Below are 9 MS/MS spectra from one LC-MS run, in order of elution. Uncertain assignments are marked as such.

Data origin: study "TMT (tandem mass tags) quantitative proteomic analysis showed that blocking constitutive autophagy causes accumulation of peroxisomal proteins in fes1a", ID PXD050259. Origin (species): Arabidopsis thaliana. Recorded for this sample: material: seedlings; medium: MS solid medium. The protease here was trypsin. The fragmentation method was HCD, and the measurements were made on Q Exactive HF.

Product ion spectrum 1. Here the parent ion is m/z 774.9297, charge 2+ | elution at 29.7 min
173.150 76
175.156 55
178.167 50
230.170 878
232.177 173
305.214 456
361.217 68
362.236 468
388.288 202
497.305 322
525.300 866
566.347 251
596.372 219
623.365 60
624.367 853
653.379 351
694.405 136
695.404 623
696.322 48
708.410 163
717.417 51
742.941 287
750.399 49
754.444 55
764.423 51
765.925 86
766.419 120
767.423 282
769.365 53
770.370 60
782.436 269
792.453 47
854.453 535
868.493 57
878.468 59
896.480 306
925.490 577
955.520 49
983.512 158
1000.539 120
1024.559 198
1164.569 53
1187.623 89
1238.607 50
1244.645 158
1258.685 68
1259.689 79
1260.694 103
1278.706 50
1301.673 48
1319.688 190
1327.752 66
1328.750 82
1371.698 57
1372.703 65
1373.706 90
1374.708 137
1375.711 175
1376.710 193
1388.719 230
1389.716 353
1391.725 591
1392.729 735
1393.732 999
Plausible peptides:
#1 [TMTpro]-GYVASNSK[TMTpro]D, probability 99%
Mods: a TMTpro tag on the N-terminus and a TMTpro tag on K8; Precursor error: +0.5 ppm; Share of listed intensity explained: 52%; Cleavages seen: 8 of 8
Interpreted peaks: b(2) 525.300 | b(3) 624.367 | b(4) 695.404 | y(6) 925.490 | y(5) 854.453 | b(1) 362.236 | whole tag 305.214 | y(3) 653.379 | a(2) 497.305 | b(6) 896.480 | y(4) 767.423 | b(5) 782.436 | y(2) 566.347 | a(3) 596.372 | y(7) 1024.559 | b(8)^2+ 708.410 | b(7) 983.512 | precursor-17^2+ 766.419 | y(8) 1187.623 | precursor-18^2+ 765.925 | b(6)-18 878.468 | a(5) 754.444 | b(5)-18 764.423 | y(4)-17 750.399 | a(7) 955.520

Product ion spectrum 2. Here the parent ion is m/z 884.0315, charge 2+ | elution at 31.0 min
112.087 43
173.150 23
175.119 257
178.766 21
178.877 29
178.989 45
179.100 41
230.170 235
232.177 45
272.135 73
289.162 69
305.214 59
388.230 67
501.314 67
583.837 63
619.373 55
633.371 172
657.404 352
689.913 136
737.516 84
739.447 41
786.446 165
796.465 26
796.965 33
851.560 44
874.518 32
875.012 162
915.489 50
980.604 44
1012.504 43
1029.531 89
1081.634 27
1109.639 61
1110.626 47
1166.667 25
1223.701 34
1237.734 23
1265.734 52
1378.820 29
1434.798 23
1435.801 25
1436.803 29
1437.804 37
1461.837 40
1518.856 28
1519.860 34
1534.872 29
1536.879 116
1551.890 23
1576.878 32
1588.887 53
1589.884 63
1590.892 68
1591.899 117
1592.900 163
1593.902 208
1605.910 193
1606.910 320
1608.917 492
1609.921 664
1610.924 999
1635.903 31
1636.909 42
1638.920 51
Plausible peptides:
#1 [TMTpro]-K[TMTpro]NEEGVIVNR with an M+1 precursor, probability 99%
Mods: a TMTpro tag on the N-terminus and a TMTpro tag on K1; Share of listed intensity explained: 35%; Cleavages seen: 9 of 9
Interpreted peaks: y(6) 657.404 | y(1) 175.119 | b(6)^2+ 633.371 | y(7) 786.446 | precursor-17^2+ 875.012 | b(7)^2+ 689.913 | y(9) 1029.531 | b(1) 737.516 | y(2)-17 272.135 | y(2) 289.162 | y(4) 501.314 | y(3) 388.230 | b(5)^2+ 583.837 | b(4) 1109.639 | whole tag 305.214 | b(6) 1265.734 | y(8) 915.489 | b(2) 851.560 | b(3) 980.604 | y(9)-17 1012.504 | immonium R-17 112.087 | b(8)^2+ 739.447 | b(9)^2+ iso1 796.965 | precursor-18^2+ 874.518 | b(7) 1378.820 | b(9)^2+ 796.465 | b(5) 1166.667 | a(6) 1237.734

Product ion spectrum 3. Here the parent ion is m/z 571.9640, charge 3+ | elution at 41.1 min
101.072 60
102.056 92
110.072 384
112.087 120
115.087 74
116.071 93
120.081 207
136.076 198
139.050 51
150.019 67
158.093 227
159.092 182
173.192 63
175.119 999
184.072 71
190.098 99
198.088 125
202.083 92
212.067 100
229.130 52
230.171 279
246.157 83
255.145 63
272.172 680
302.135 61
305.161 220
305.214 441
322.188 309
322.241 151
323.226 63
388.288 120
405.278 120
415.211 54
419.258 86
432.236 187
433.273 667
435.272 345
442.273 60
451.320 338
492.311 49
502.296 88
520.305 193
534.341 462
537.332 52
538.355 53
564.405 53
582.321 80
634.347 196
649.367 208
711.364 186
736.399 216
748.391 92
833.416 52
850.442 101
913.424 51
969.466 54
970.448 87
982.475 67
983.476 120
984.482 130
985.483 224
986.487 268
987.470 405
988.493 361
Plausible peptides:
#1 [TMTpro]-QSNNNNSDVIFR with an M+2 precursor, probability 99%
Mods: a TMTpro tag on the N-terminus; Share of listed intensity explained: 49%; Cleavages seen: 11 of 11
Interpreted peaks: y(1) 175.119 | b(1) 433.273 | y(4) 534.341 | whole tag 305.214 | y(3) 435.272 | y(2) 322.188 | y(1)-17 158.093 | y(2)-17 305.161 | y(6) 736.399 | y(5) 649.367 | immonium F 120.081 | b(3) 634.347 | b(2) 520.305 | immonium R-17 112.087 | a(1) 405.278 | y(7) 850.442 | internal-SN 202.083 | b(4) 748.391 | b(2)-18 502.296 | internal-SN-18 184.072 | internal-SDV 302.135 | immonium Q 101.072 | y(7)-17 833.416 | a(2) 492.311

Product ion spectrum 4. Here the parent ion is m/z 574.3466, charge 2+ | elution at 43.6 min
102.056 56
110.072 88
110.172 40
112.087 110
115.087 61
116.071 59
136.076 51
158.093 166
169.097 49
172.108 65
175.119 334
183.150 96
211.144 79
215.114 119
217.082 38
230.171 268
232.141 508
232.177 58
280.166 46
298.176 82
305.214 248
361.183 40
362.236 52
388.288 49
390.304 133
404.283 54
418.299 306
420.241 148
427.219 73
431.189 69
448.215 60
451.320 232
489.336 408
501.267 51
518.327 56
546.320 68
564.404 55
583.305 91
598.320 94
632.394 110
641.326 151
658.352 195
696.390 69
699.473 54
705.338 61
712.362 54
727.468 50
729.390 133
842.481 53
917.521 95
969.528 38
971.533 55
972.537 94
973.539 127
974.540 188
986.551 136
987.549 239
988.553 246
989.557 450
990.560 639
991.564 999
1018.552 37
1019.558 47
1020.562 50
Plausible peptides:
#1 [TMTpro]-LAPLSEGR with an M+1 precursor, probability 99%
Mods: a TMTpro tag on the N-terminus; Share of listed intensity explained: 37%; Cleavages seen: 6 of 7
Interpreted peaks: y(2) 232.141 | b(2) 489.336 | y(1) 175.119 | b(1) 418.299 | whole tag 305.214 | y(6) 658.352 | y(1)-17 158.093 | y(6)-17 641.326 | y(7) 729.390 | a(1) 390.304 | y(2)-17 215.114 | immonium R-17 112.087 | internal-PLS 298.176 | internal-PLSE 427.219 | y(4)-17 431.189 | y(4) 448.215 | immonium E 102.056 | b(4) 699.473 | y(7)-17 712.362 | internal-PLS-18 280.166 | y(3) 361.183

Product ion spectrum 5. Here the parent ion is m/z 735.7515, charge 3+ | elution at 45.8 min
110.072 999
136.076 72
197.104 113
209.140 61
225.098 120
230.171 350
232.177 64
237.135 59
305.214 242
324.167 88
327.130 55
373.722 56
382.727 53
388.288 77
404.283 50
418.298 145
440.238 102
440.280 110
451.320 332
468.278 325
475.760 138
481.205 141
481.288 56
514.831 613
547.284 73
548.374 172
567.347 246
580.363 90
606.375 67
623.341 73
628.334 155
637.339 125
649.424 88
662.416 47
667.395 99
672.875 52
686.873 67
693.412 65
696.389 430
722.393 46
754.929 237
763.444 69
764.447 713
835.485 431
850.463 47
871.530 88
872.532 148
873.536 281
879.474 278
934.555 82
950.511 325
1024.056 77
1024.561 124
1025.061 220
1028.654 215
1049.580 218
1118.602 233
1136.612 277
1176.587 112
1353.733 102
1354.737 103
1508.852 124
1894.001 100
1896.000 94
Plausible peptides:
#1 [TMTpro]-YVEPGPGGDPIRNPK[TMTpro] with an M+1 precursor, probability 99%
Mods: a TMTpro tag on the N-terminus and a TMTpro tag on K15; Share of listed intensity explained: 32%; Cleavages seen: 8 of 14
Interpreted peaks: y(6)^2+ 514.831 | b(3) 696.389 | y(1) 451.320 | b(1) 468.278 | b(2) 567.347 | whole tag 305.214 | y(12)^2+ 754.929 | y(6) 1028.654 | y(2) 548.374 | internal-PGPGGD 481.205 | y(12) 1508.852 | b(9) 1176.587 | a(1) 440.280 | immonium Y 136.076 | internal-PIRN 481.288 | internal-PGGD 327.130 | b(5) 850.463 | y(3) 662.416

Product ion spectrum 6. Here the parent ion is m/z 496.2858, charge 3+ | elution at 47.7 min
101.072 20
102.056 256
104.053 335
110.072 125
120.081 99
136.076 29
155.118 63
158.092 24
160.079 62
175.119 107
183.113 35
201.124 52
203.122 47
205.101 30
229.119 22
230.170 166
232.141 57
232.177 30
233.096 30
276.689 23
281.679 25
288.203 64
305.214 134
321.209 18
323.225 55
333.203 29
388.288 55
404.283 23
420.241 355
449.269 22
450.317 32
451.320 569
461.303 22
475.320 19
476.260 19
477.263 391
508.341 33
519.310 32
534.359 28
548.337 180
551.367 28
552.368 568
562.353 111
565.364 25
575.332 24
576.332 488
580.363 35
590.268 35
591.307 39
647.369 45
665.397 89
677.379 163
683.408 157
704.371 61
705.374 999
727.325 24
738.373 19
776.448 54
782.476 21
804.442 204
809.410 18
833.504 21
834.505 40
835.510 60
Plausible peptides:
#1 [TMTpro]-N[Deamidated]GVEVMTK[TMTpro], probability 99%
Mods: a TMTpro tag on the N-terminus, deamidation on N1 and a TMTpro tag on K8; Precursor error: -0.2 ppm; Share of listed intensity explained: 74%; Cleavages seen: 7 of 7; Protein match: Probable ribose-5-phosphate isomerase 3, chloroplastic (RPI3, Q9S726)
Interpreted peaks: b(4) 705.374 | y(1) 451.320 | y(2) 552.368 | b(3) 576.332 | b(2) 477.263 | b(1) 420.241 | immonium M 104.053 | immonium E 102.056 | b(5) 804.442 | a(3) 548.337 | a(4) 677.379 | y(3) 683.408 | whole tag 305.214 | y(3)-18 665.397 | a(5) 776.448 | internal-VE-28 201.124 | internal-MT 233.096 | internal-MT-28 205.101 | y(3)-18^2+ 333.203 | y(2)-18 534.359 | y(2)^2+ 276.689 | a(2) 449.269 | internal-VE 229.119 | y(4) 782.476

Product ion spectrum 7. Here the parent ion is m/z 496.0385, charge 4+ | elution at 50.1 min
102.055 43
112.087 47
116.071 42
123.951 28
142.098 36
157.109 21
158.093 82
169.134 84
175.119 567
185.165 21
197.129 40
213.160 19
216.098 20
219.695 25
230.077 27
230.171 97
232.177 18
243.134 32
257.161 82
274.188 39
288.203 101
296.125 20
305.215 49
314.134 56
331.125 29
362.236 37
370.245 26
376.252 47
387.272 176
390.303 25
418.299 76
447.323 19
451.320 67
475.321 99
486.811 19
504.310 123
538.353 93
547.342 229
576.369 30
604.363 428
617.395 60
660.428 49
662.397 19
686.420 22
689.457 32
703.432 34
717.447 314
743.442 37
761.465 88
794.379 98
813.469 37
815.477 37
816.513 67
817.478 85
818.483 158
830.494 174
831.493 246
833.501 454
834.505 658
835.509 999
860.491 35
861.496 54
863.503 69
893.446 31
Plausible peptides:
#1 [TMTpro]-AQIAEAGAPTDISK[TMTpro] with an M+1 precursor, probability 65%
#2 [TMTpro]-AEVM[Oxidation]PAGK[TMTpro]ADVIR, probability 5%
The evidence is split between these peptides.
Interpreted peaks, assuming the first: b(5) iso1 818.483 | b(2) 504.310 | y(2) 538.353 | b(5) 817.478 | y(1) 451.320 | b(3) 617.395 | whole tag 305.215 | b(1) 376.252 | immonium E 102.055

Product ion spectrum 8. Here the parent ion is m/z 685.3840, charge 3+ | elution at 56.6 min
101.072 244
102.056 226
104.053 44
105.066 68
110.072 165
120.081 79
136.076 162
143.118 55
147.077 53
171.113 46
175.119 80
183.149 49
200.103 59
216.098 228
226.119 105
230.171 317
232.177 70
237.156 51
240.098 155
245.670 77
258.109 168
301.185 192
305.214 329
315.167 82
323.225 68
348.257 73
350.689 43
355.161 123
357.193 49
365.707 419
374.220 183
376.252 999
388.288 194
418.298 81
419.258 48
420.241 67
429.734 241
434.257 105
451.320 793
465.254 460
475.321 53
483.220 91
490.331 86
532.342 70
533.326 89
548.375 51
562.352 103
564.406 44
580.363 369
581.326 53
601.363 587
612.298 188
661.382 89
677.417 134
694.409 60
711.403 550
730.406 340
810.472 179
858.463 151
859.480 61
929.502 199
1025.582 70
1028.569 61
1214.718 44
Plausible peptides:
#1 [TMTpro]-APQEQAVSQVMEK[TMTpro] with an M+1 precursor, probability 99%
Mods: a TMTpro tag on the N-terminus and a TMTpro tag on K13; Share of listed intensity explained: 59%; Cleavages seen: 10 of 12
Interpreted peaks: b(1) 376.252 | y(1) 451.320 | b(3) 601.363 | y(3) 711.403 | y(2) 580.363 | b(4) 730.406 | whole tag 305.214 | immonium Q 101.072 | internal-SQ 216.098 | immonium E 102.056 | b(6) 929.502 | y(4) 810.472 | internal-QE 258.109 | internal-QE-18 240.098 | b(5) 858.463 | internal-PQE 355.161 | internal-PQ 226.119 | y(2)-18 562.352 | internal-PQEQ 483.220 | internal-VSQ 315.167 | a(1) 348.257 | b(7) 1028.569 | internal-QA 200.103 | internal-AV-28 143.118 | internal-AV 171.113 | immonium M 104.053

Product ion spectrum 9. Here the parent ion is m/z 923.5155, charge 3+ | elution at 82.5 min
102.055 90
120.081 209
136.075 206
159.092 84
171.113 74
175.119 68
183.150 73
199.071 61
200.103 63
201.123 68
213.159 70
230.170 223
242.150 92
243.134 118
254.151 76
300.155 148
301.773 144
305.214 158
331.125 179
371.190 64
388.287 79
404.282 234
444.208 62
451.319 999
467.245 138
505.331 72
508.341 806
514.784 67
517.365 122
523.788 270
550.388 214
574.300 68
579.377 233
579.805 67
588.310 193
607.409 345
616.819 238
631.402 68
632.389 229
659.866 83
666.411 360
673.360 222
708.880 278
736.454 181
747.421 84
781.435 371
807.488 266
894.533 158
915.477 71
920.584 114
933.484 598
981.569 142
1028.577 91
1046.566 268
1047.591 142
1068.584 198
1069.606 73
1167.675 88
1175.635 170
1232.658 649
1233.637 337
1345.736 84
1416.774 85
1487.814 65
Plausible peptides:
#1 [TMTpro]-VLDN[Deamidated]GEIEGIAALVSSLDSAGK[TMTpro] with an M+1 precursor, probability 90%
Mods: a TMTpro tag on the N-terminus, deamidation on N4 and a TMTpro tag on K22; Share of listed intensity explained: 47%; Cleavages seen: 12 of 21
Interpreted peaks: y(1) 451.319 | y(2) 508.341 | b(6) 933.484 | y(5) 781.435 | y(4) 666.411 | b(7) 1046.566 | b(1) 404.282 | y(3) 579.377 | b(3) 632.389 | y(8) 1068.584 | internal-DSAG 331.125 | whole tag 305.214 | internal-GEI 300.155 | b(2) 517.365 | internal-EI 243.134 | internal-GIA 242.150 | immonium E 102.055 | b(4) 747.421 | internal-GI 171.113 | b(6)-18 915.477 | internal-LV 213.159 | internal-SL 201.123 | internal-EGIA 371.190